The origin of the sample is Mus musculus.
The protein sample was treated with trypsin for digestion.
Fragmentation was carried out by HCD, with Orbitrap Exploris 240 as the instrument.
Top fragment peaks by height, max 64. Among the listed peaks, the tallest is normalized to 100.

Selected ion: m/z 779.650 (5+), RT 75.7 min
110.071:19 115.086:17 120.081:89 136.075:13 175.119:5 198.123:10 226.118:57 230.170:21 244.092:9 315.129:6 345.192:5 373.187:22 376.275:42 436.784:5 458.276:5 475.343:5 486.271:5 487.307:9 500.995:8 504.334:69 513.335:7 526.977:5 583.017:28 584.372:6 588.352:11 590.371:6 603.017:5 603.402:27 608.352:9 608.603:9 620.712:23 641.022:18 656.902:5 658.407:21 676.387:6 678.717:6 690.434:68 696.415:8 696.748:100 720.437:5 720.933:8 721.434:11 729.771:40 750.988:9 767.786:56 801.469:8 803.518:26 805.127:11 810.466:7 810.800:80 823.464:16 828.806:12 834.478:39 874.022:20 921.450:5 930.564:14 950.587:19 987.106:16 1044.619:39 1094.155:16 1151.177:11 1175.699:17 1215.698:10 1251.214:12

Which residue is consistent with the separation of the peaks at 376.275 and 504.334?
Gap 128.059: glutamine (Q), residue mass 128.059.

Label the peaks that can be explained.
b(13)+++: 696.748
imm. F: 120.081
b(16)+++: 810.800
y(2): 504.334
y(4): 690.434
internal PQ: 226.118
b(15)+++: 767.786
y(1): 376.275
b(14)+++: 729.771
b(13)++: 1044.619
b(17)+++: 834.478
b(10)+++: 583.017
y(3): 603.402
y(5): 803.518
b(11)+++: 620.712
internal PQF: 373.187
intact tag: 230.170
b(12)+++: 658.407
b(10)++: 874.022
y(6): 950.587
y(8): 1175.699
b(14)++: 1094.155
b(12)++: 987.106
b(11)++: 930.564
b(17)++: 1251.214
y(8)++: 588.352
b(15)++: 1151.177
b(16)++: 1215.698
internal PQ-CO: 198.123
internal NE: 244.092
b(8)++: 750.988
y(2)-NH3: 487.307
b(8)+++: 500.995
internal NEA: 315.129
internal PQFL: 486.271

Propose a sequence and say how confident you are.
(+229.16)-K(+229.16)AGLSLK(+229.16)DMDLIDVNEAFAPQFLSVQK(+229.16) (confidence 0.99)

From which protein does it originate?
3-ketoacyl-CoA thiolase, mitochondrial (Acaa2, Q8BWT1), residues 306 to 332.

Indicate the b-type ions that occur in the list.
b8, b10, b11, b12, b13, b14, b15, b16 and b17.

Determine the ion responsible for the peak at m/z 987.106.
m/z 987.106 is labelled b(12)++, which refers to the first 12 residues (KAGLSLKDMDLI), charge 2+.